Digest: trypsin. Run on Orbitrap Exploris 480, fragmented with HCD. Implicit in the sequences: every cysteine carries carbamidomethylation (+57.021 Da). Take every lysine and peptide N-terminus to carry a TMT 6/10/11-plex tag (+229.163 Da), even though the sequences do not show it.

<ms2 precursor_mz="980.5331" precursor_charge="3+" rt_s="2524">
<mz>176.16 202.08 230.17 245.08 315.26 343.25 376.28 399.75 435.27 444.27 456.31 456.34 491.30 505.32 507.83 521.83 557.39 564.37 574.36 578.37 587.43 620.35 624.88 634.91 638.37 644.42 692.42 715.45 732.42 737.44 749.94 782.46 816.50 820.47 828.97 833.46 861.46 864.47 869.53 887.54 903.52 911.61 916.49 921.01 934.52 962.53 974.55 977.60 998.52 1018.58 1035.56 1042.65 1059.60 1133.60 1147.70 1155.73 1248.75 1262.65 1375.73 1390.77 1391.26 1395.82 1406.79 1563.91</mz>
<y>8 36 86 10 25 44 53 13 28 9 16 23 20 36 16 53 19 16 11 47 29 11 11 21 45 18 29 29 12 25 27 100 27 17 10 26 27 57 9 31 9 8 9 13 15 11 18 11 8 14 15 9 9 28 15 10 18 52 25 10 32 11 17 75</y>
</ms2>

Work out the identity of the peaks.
{"376.28": "y1", "491.30": "y2", "638.37": "y3", "737.44": "y4", "998.52": "y6", "587.43": "b1", "911.61": "b4", "456.31": "b4++", "1042.65": "b5", "521.83": "b5++", "1155.73": "b6", "578.37": "b6++", "634.91": "b7++", "692.42": "b8++", "749.94": "b9++", "864.47": "b12++", "921.01": "b13++", "820.47": "y5-CH4SO", "934.52": "y6-CH4SO", "1035.56": "y7-CH4SO", "962.53": "b14-H2O++", "230.17": "cleaved tag"}

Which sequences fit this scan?
#1 KPLNMILDDGGDLTNM[Oxidation]VFDK | very high, 99%
Looks chimeric with: ILTSATAMDEIPAFTGLKDEK (3+, m/z 980.22): b2 456.34, y2 505.32, b3 557.39, y3 620.35, b4 644.42, b5 715.45, b6 816.50, b7 887.54, y4 977.60, b8 1018.58, b9 1133.60, y6 1147.70, y7 1248.75, b10 1262.65, b11 1375.73, y8 1395.82, y10 1563.91